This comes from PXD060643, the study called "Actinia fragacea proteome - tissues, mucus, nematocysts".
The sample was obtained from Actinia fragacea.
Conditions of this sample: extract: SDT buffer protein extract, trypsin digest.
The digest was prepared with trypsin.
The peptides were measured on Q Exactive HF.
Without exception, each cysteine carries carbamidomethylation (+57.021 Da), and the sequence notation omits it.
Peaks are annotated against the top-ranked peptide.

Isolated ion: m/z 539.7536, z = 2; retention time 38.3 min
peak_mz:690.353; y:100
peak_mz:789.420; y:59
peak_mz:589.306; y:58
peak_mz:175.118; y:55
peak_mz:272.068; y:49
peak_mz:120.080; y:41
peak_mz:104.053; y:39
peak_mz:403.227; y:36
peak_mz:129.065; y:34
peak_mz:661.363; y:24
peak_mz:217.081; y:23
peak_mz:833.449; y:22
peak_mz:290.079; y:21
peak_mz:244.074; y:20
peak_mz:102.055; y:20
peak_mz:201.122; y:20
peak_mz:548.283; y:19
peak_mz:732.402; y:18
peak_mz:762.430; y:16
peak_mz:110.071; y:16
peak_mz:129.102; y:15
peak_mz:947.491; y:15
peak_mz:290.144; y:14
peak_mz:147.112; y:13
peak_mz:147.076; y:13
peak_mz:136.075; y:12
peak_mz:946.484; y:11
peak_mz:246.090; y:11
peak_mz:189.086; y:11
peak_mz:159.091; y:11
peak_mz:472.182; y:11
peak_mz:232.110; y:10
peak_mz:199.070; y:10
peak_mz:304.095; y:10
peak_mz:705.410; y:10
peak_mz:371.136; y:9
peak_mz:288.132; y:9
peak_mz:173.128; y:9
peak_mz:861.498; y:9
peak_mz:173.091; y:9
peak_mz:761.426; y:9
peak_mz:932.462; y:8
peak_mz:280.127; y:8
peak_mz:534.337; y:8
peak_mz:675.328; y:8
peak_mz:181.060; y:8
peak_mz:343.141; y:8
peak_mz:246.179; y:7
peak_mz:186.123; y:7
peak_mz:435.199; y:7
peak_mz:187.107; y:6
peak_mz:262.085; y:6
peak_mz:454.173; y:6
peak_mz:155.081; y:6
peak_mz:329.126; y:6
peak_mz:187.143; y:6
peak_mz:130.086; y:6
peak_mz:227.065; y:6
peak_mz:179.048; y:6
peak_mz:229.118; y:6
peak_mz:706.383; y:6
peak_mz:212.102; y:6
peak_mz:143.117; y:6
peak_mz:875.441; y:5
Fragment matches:
  102.055 a1
  159.091 imm W
  173.128 int. VT-CO
  175.118 y1
  201.122 int. VT
  229.118 int. LD
  262.085 a2
  272.068 b2-H2O
  288.132 int. TW
  290.079 b2
  290.144 y2
  371.136 b3-H2O
  403.227 y3
  472.182 b4-H2O
  589.306 y4
  690.353 y5
  789.420 y6
ID: ECVTWLDR (high, 99%)
PTMs: only the fixed ones
Formula: C46H71N13O15S
Protein match: Nesprin-1-like (LOC116308019, A0A6P8J3K3)
Location: 11420-11427
Measured neutral mass: 1077.493 Da
Stretches of unproven order: E1-C2